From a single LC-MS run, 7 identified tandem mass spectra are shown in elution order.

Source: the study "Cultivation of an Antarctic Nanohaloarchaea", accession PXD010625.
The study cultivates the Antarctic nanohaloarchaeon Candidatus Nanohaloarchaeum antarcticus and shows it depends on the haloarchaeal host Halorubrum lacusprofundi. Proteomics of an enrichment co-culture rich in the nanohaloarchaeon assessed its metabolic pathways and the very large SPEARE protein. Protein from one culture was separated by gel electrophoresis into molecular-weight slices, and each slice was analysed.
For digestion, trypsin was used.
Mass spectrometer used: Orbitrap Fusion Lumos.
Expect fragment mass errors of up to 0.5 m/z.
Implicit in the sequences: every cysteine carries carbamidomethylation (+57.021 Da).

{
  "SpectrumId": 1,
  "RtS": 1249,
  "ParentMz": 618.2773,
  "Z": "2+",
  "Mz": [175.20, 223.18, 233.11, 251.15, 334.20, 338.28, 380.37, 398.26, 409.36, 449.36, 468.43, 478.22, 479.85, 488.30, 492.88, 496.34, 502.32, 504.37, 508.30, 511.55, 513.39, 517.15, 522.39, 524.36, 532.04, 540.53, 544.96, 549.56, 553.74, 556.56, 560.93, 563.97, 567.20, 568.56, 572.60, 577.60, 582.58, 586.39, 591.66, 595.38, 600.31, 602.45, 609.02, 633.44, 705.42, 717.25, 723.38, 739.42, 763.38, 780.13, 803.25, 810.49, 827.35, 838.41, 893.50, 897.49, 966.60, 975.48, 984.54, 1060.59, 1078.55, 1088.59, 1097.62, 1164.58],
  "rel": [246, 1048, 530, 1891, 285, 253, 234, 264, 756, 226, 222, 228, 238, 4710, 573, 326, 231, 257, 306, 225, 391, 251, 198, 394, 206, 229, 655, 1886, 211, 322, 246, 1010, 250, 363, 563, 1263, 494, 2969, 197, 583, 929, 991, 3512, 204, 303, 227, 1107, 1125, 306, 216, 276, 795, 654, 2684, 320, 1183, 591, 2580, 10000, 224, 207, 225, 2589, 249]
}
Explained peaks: {"175.20": "y(1)+ +R", "409.36": "y(3)+ +YA", "524.36": "y(4)+ +D", "595.38": "y(5)+ +A", "723.38": "y(6)+ +Q", "838.41": "y(7)+ +D", "975.48": "y(8)+ +H", "488.30": "y(8)++", "1088.59": "y(9)+ +I", "544.96": "y(9)++", "398.26": "b(3)+ +M[Oxidation]IH", "513.39": "b(4)+ +D", "827.35": "b(7)+ +QAD", "705.42": "y(6)-H2O+", "233.11": "a(2)+", "609.02": "precursor-H2O++"}
First choice: M[Oxidation]IHDQADYAR
ID confidence: 99%
Other contenders: -
Bond coverage: 8 of 9

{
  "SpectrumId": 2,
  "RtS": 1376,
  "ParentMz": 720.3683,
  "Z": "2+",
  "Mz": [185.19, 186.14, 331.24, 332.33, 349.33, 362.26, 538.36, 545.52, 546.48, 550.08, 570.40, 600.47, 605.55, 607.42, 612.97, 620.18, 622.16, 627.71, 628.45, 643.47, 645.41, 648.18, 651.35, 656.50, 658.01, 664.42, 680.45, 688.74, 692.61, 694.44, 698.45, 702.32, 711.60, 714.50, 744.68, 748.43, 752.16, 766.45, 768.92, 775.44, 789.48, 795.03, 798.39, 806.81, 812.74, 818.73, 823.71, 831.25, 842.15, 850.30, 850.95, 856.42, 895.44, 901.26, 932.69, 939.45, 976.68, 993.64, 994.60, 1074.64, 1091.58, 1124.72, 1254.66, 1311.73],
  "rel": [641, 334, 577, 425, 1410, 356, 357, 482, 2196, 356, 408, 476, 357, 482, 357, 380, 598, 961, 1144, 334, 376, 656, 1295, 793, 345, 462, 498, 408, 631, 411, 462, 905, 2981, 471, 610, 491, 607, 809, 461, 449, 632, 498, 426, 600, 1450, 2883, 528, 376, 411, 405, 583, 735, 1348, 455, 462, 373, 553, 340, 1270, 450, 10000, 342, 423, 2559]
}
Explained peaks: {"651.35": "y(5)+", "766.45": "y(6)+ +D", "895.44": "y(7)+ +E", "994.60": "y(8)+ +V", "1091.58": "y(9)+ +P", "546.48": "y(9)++", "1254.66": "y(10)+ +Y", "627.71": "y(10)++", "1311.73": "y(11)+ +G", "349.33": "b(3)+ +KGY", "545.52": "b(5)+ +PV", "789.48": "b(7)+ +ED", "748.43": "y(6)-H2O+", "1074.64": "y(9)-NH3+", "331.24": "b(3)-H2O+", "711.60": "precursor-H2O++"}
First choice: KGYPVEDNSKFR
ID confidence: 99%
Other contenders: -
Bond coverage: 7 of 11

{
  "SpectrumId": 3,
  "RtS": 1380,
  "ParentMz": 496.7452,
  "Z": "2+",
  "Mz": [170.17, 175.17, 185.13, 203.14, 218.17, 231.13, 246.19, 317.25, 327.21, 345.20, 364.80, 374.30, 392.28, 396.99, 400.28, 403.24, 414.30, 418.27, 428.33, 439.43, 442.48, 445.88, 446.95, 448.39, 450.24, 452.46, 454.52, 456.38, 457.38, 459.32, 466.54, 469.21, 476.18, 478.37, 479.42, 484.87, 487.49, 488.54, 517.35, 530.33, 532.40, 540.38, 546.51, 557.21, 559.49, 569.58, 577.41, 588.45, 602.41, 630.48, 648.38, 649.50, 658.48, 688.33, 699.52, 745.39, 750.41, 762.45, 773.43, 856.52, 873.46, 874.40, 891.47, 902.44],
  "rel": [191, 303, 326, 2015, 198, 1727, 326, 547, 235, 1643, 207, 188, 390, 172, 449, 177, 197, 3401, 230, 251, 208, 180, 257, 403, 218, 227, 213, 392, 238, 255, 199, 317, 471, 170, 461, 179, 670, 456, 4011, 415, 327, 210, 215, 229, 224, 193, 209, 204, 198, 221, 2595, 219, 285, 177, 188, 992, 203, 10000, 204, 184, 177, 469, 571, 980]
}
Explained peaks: {"175.17": "y(1)+ +R", "246.19": "y(2)+ +A", "418.27": "y(4)+ +TA", "517.35": "y(5)+ +V", "648.38": "y(6)+ +M", "762.45": "y(7)+ +N", "891.47": "y(8)+ +E", "231.13": "b(2)+ +TE", "345.20": "b(3)+ +N", "476.18": "b(4)+ +M", "400.28": "y(4)-H2O+", "745.39": "y(7)-NH3+", "874.40": "y(8)-NH3+", "327.21": "b(3)-H2O+", "557.21": "b(5)-H2O+", "203.14": "a(2)+", "649.50": "y(6)+ M+1"}
First choice: TENMVTAAR
ID confidence: 99%
Other contenders: -
Bond coverage: 7 of 8

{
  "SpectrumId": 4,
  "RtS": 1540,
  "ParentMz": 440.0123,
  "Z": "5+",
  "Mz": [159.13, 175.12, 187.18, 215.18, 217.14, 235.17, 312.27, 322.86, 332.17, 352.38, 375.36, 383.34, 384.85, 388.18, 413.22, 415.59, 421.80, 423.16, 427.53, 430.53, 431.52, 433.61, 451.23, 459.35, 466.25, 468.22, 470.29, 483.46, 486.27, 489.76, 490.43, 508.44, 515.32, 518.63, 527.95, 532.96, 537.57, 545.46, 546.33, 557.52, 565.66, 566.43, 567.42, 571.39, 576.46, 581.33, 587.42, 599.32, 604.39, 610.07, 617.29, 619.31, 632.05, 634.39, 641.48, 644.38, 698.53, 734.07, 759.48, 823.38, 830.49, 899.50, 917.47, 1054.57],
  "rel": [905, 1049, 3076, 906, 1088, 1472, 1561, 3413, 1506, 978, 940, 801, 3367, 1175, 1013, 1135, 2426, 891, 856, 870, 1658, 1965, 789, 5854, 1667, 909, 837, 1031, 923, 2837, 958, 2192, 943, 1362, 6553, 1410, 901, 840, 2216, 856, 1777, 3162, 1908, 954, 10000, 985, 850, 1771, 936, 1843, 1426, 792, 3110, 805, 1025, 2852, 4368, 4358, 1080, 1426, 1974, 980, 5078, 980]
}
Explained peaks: {"175.12": "y(1)+ +R", "312.27": "y(2)+ +H", "459.35": "y(3)+ +F", "587.42": "y(4)+ +K", "644.38": "y(5)+ +G", "322.86": "y(5)++", "759.48": "y(6)+ +D", "830.49": "y(7)+ +A", "917.47": "y(8)+ +S", "1054.57": "y(9)+ +H", "576.46": "y(10)++ +P", "384.85": "y(10)+++", "698.53": "y(12)++ +DE", "734.07": "y(13)++ +A", "215.18": "b(2)+ +TL", "546.33": "b(5)+ +SED", "617.29": "b(6)+ +A", "599.32": "b(6)-H2O+", "187.18": "a(2)+", "899.50": "y(8)-H2O+ or b(9)-NH3+"}
First choice: TLSEDALADEPHSADGKFHR
ID confidence: 99%
Other contenders: -
Bond coverage: 15 of 19

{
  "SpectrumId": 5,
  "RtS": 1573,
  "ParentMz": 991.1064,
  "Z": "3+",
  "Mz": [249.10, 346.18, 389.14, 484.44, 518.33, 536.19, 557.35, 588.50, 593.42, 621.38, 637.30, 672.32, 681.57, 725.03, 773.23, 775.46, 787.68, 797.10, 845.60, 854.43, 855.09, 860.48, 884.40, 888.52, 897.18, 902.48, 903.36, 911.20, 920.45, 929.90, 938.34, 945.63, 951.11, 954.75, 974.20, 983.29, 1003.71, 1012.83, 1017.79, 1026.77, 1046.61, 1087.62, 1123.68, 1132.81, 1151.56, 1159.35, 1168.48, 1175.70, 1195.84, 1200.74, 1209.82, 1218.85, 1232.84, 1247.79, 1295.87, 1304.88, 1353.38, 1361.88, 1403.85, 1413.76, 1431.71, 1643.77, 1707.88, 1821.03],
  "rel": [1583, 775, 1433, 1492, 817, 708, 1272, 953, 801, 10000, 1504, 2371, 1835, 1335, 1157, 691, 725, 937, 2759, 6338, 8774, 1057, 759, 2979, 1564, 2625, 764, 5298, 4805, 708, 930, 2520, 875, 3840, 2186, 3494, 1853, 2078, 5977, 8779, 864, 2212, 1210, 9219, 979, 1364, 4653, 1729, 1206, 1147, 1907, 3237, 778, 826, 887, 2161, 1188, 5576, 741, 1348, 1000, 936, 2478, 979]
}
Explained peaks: {"249.10": "y(2)+ +TE", "536.19": "y(5)+ +GDD", "637.30": "y(6)+ +T", "920.45": "y(9)+ +PDA", "1151.56": "y(12)+ +SGS", "484.44": "b(4)+", "621.38": "b(5)+ +H", "775.46": "b(7)+ +PG", "888.52": "b(8)+ +I", "945.63": "b(9)+ +G", "1046.61": "b(10)+ +T", "1175.70": "b(11)+ +E", "588.50": "b(11)++", "1232.84": "b(12)+ +G", "681.57": "b(13)++ +E", "797.10": "b(16)++ +SGS", "1707.88": "b(17)+ +D", "854.43": "b(17)++", "1821.03": "b(18)+ +I", "911.20": "b(18)++", "954.75": "b(19)++ +S", "983.29": "b(20)++ +G", "1026.77": "b(21)++ +S", "1132.81": "b(23)++ +PD", "1168.48": "b(24)++ +A", "1218.85": "b(25)++ +T", "1304.88": "b(27)++ +GD", "346.18": "y(3)-H2O+", "518.33": "y(5)-H2O+", "1431.71": "b(14)-NH3+", "845.60": "b(17)-H2O++", "974.20": "b(20)-H2O++", "1017.79": "b(21)-H2O++", "1123.68": "b(23)-H2O++", "1159.35": "b(24)-H2O++", "1209.82": "b(25)-H2O++", "1295.87": "b(27)-H2O++", "1353.38": "b(28)-H2O++", "1403.85": "b(29)-H2O++", "593.42": "a(5)+", "725.03": "b(14)++ or y(15)-H2O++", "1361.88": "b(13)+ or b(28)++"}
First choice: VRVEHPGIGTEGESGSDISGSPDATGDDTE
ID confidence: 99%
Other contenders: -
Bond coverage: 20 of 29

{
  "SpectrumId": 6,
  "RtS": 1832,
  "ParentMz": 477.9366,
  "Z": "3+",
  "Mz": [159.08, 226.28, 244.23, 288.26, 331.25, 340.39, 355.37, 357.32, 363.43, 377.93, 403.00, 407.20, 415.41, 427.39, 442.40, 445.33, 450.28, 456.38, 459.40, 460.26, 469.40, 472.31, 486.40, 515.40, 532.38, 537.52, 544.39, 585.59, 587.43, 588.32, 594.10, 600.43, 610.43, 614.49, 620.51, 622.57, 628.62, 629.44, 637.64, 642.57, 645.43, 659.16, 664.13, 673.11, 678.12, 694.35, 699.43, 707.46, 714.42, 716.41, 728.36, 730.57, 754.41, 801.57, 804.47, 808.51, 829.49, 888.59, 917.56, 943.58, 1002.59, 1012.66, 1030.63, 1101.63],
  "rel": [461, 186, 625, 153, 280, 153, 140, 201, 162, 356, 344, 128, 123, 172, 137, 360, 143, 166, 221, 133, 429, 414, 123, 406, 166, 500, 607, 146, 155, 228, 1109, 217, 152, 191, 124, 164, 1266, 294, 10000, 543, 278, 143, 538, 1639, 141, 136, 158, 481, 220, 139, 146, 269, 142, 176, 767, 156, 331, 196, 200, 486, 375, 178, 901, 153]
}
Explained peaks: {"244.23": "y(2)+ +PK", "331.25": "y(3)+ +S", "445.33": "y(4)+ +N", "544.39": "y(5)+ +V", "707.46": "y(6)+ +Y", "804.47": "y(7)+ +P", "403.00": "y(7)++", "917.56": "y(8)+ +I", "459.40": "y(8)++", "537.52": "y(9)++ +R", "594.10": "y(10)++ +I", "637.64": "y(11)++ +S", "673.11": "y(12)++ +A", "159.08": "b(2)+ +SA", "515.40": "b(5)+ +SIR", "888.59": "b(8)+ +IPY", "1101.63": "b(10)+ +VN", "664.13": "y(12)-H2O++", "628.62": "y(11)-H2O++ or b(6)+"}
First choice: SASIRIPYVNSPK
ID confidence: 99%
Other contenders: -
Bond coverage: 11 of 12

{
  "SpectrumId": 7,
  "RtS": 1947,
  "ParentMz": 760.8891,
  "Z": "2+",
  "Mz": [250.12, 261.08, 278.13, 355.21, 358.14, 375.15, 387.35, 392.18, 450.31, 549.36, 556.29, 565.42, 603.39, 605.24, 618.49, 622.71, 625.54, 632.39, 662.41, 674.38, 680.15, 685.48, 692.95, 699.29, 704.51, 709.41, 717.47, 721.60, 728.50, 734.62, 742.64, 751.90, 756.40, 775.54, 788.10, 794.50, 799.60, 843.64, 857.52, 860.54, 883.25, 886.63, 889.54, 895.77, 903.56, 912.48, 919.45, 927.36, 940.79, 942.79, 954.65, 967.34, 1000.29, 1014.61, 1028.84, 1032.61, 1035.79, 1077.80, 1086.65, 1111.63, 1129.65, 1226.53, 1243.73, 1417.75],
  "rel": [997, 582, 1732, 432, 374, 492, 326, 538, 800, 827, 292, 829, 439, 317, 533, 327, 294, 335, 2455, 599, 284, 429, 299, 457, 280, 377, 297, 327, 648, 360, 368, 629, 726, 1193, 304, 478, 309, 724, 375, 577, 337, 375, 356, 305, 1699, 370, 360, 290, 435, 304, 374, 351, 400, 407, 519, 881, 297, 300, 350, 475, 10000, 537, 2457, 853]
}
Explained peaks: {"450.31": "y(4)+", "549.36": "y(5)+ +V", "662.41": "y(6)+ +L", "775.54": "y(7)+ +I", "903.56": "y(8)+ +Q", "1032.61": "y(9)+ +E", "1129.65": "y(10)+ +P", "565.42": "y(10)++", "1243.73": "y(11)+ +N", "278.13": "b(2)+ +NY", "392.18": "b(3)+ +N", "886.63": "y(8)-NH3+", "1014.61": "y(9)-H2O+", "1111.63": "y(10)-H2O+", "261.08": "b(2)-NH3+", "375.15": "b(3)-NH3+", "954.65": "b(8)-H2O+", "250.12": "a(2)+", "751.90": "precursor-H2O++"}
First choice: NYNPEQILVTSSR
ID confidence: 99%
Other contenders: -
Bond coverage: 8 of 12